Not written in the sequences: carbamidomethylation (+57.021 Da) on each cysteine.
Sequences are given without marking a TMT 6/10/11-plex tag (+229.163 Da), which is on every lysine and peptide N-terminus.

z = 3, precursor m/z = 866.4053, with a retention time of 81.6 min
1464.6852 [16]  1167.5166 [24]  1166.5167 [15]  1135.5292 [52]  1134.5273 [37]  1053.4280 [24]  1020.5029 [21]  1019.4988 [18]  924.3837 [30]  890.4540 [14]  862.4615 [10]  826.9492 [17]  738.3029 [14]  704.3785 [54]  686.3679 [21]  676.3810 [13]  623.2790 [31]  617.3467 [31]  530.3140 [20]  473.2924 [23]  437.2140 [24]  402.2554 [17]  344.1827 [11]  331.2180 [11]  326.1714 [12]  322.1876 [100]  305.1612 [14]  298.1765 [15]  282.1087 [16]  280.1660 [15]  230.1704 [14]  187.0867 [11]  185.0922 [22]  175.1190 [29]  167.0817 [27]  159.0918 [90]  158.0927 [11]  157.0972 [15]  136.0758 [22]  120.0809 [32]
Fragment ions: 120.0809: imm(F) | 157.0972: internal PS-CO | 158.0927: y1-NH3 | 159.0918: imm(W) | 167.0817: internal PS-H2O | 175.1190: y1 | 185.0922: internal PS | 230.1704: tag ion | 280.1660: internal PSL-H2O | 298.1765: internal PSL | 305.1612: y2-NH3 | 322.1876: y2 | 331.2180: b1 | 402.2554: b2 | 437.2140: y3 | 473.2924: b3 | 530.3140: b4 | 617.3467: b5 | 623.2790: y5 | 676.3810: a6 | 686.3679: b6-H2O | 704.3785: b6 | 738.3029: y6 | 862.4615: a7 | 890.4540: b7 | 924.3837: y7 | 1019.4988: b8 | 1020.5029: b8 isotope | 1053.4280: y8 | 1134.5273: b9 | 1135.5292: b9 isotope | 1166.5167: y9
Candidate peptides:
1. TAAGSSWEDPSLLEWDADDFR, 99%
Formula: C112[13C]4H166N27[15N]O40
Mass error: +0.8 ppm
Bonds covered: 17 of 20
From protein: RNA-binding protein 42 (RBM42, Q9BTD8)
Organism: Homo sapiens
Order not fixed by the main ion series: P10-L12, A17-D18

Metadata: Sample origin: Homo sapiens. Sample details: strain: HEK293; material: cell lysate; treatment: anti-myc co-immunoprecipitation (PMP22 bait); extract: anti-myc immunoprecipitate; method: TMT 6-plex, MudPIT LC-MS/MS. Peptides were produced with trypsin as the protease. Fragmentation by HCD.